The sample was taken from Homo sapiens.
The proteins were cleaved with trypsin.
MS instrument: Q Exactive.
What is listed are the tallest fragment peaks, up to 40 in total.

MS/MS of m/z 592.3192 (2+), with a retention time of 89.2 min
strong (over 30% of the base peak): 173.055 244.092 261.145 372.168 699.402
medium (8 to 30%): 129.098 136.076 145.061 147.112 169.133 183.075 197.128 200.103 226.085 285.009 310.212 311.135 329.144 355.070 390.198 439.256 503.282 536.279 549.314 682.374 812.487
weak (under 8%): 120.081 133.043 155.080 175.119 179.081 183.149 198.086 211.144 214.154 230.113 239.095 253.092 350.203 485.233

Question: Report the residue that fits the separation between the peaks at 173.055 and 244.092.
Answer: The observed gap, 71.037, agrees with the residue mass of alanine (A), 71.037.

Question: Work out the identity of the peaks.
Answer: 145.061: a1; 147.112: y1; 169.133: int(PV-CO); 173.055: b1; 183.149: int(LP-CO); 197.128: int(PV); 200.103: int(AQ); 211.144: int(LP); 226.085: b2-H2O; 244.092: b2; 310.212: int(LPV); 350.203: y6^2+; 390.198: y3; 439.256: int(PVIE); 485.233: b4; 503.282: y4; 682.374: y6-NH3; 699.402: y6; 812.487: y7

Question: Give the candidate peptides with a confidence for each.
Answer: [Carbamyl]-EAQLPVIENK [0.90]

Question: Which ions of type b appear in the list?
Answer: b1, b2 and b4.

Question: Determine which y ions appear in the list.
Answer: y1, y3, y4, y6 and y7.

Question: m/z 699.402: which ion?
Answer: That's y6 at m/z 699.402, in other words the last 6 residues (PVIENK), charge 1+.

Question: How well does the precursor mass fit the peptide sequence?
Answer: Using the theoretical m/z of 592.3195, one obtains an error of -0.5 ppm.